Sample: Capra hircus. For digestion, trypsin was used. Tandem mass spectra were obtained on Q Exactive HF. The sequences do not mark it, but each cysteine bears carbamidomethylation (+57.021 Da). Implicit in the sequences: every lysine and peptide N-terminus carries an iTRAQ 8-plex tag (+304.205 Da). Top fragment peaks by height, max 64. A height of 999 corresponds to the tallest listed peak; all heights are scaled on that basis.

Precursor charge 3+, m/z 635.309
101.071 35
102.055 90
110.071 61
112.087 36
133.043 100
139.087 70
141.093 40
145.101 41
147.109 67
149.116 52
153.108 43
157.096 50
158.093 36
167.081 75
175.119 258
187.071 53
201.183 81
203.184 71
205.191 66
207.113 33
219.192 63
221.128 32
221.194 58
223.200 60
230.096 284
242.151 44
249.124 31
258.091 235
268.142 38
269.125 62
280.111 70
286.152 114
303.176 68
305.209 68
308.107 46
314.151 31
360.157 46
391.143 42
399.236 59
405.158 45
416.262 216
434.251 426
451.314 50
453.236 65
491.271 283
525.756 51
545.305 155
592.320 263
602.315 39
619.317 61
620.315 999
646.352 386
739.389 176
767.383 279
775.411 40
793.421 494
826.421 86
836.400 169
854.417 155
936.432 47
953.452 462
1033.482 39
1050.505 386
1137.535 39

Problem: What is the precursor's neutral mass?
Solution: (m/z − 1.00728) × 3 = 1902.905 Da.

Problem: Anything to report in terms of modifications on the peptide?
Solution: None.

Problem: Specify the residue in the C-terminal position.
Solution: It is arginine (R).

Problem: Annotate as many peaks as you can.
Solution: 175.119 -> y(1); 303.176 -> y(2); 416.262 -> y(3); 545.305 -> y(4); 646.352 -> y(5); 793.421 -> y(6); 953.452 -> y(7); 1050.505 -> y(8); 525.756 -> y(8)(2+); 1137.535 -> y(9); 434.251 -> b(1); 491.271 -> b(2); 620.315 -> b(3); 767.383 -> b(4); 854.417 -> b(5); 158.093 -> y(1)-17; 286.152 -> y(2)-17; 399.236 -> y(3)-17; 775.411 -> y(6)-18; 936.432 -> y(7)-17; 1033.482 -> y(8)-17; 602.315 -> b(3)-18; 836.400 -> b(5)-18; 592.320 -> a(3); 739.389 -> a(4); 826.421 -> a(5); 187.071 -> int(GE); 221.128 -> int(FT-28); 230.096 -> int(PC-28); 242.151 -> int(LQ); 249.124 -> int(FT); 258.091 -> int(PC); 280.111 -> int(CF-28); 308.107 -> int(CF); 405.158 -> int(PCF); 101.071 -> Imm-Q; 102.055 -> Imm-E; 112.087 -> Imm-R-17; 133.043 -> Imm-C(cam)

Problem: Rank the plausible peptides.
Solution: EGEFSPCFTELQR - 99%

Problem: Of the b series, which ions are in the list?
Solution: b1, b2, b3, b4 and b5.